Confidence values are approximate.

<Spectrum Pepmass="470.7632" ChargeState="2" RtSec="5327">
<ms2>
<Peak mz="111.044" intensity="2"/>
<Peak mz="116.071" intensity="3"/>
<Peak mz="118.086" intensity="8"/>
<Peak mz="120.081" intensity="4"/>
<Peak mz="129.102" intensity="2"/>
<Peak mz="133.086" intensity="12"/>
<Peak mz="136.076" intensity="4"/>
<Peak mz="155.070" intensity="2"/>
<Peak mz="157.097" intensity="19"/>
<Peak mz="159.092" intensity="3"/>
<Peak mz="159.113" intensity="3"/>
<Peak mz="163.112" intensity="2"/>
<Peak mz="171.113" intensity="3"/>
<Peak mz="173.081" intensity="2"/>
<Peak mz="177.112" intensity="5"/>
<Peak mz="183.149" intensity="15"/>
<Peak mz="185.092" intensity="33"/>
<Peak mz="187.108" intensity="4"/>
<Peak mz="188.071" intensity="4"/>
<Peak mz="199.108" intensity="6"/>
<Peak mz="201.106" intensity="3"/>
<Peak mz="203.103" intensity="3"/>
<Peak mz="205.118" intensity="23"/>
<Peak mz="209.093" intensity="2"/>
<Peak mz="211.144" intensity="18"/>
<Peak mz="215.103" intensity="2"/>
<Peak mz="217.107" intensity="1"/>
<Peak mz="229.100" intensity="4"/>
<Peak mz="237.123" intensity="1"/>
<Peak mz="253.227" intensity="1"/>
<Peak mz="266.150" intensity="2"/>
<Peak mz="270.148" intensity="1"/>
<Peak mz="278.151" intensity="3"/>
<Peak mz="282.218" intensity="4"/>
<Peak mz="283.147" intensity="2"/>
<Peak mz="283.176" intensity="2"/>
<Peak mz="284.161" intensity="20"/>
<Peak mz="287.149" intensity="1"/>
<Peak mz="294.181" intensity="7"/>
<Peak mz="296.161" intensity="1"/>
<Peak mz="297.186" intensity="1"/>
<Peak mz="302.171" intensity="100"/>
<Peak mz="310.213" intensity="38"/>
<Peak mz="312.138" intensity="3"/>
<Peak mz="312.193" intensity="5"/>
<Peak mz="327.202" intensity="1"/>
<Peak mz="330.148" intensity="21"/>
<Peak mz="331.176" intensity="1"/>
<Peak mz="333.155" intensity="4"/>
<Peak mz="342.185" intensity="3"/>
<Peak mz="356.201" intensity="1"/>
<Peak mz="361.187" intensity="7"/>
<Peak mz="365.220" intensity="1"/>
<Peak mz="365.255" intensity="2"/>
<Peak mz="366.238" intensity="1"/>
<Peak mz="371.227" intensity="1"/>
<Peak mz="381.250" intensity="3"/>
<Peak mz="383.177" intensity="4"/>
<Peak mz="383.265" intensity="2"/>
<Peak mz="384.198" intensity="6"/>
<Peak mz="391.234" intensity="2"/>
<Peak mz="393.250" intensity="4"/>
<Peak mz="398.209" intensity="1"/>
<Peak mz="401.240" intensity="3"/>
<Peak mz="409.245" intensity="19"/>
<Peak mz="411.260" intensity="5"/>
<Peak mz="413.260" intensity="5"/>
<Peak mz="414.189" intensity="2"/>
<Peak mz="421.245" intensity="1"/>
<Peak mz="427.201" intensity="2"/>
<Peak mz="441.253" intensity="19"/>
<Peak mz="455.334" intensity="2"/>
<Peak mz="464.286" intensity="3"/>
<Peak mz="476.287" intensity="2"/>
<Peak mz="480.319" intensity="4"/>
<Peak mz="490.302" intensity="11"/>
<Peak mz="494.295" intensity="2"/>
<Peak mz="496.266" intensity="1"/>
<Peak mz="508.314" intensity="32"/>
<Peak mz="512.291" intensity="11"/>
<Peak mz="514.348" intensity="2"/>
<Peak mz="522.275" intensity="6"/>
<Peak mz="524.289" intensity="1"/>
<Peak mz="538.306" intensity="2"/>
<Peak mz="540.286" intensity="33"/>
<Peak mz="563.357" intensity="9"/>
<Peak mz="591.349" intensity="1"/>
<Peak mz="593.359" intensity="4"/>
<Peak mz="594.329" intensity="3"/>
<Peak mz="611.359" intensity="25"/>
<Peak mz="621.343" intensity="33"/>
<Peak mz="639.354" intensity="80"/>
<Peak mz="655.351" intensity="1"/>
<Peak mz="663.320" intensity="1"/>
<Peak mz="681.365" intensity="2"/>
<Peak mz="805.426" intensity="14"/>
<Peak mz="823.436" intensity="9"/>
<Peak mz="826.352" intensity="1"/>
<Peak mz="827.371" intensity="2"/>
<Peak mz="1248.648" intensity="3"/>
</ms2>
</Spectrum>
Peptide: MPTPLVPSV [0.98]
Elemental formula: C43H73N9O12S
Monoisotopic mass: 939.5099 Da
Precursor mass error: +2.0 ppm
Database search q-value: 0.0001
Protein: Intersectin-2 (ITSN2, Q9NZM3)
Residues: 154-162
Annotation:
m/z 118.086: y1
m/z 205.118: y2
m/z 302.171: y3
m/z 401.240: y4
m/z 229.100: b2
m/z 330.148: b3
m/z 427.201: b4
m/z 540.286: b5
m/z 639.354: b6
m/z 823.436: b8
m/z 187.108: y2-H2O
m/z 284.161: y3-H2O
m/z 312.138: b3-H2O
m/z 522.275: b5-H2O
m/z 621.343: b6-H2O
m/z 805.426: b8-H2O
m/z 201.106: a2
m/z 512.291: a5
m/z 611.359: a6
m/z 157.097: internal PS-CO
m/z 171.113: internal PT-CO
m/z 183.149: internal PL-CO
m/z 185.092: internal PS
m/z 199.108: internal PT
m/z 211.144: internal PL
m/z 278.151: internal PTP-H2O
m/z 294.181: internal TPL-H2O
m/z 296.161: internal PTP
m/z 310.213: internal PLV
m/z 312.193: internal TPL
m/z 409.245: internal PTPL
m/z 411.260: internal TPLV
m/z 494.295: internal PLVPS
m/z 508.314: internal PTPLV

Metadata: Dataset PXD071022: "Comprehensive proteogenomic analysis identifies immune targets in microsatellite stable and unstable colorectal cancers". Sample organism: Homo sapiens. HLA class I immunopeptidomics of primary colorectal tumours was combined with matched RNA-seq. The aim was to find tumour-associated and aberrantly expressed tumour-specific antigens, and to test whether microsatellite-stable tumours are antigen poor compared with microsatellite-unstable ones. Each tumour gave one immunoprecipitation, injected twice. No protease digestion was performed before the peptides were measured. Spectra were acquired on Orbitrap Ascend.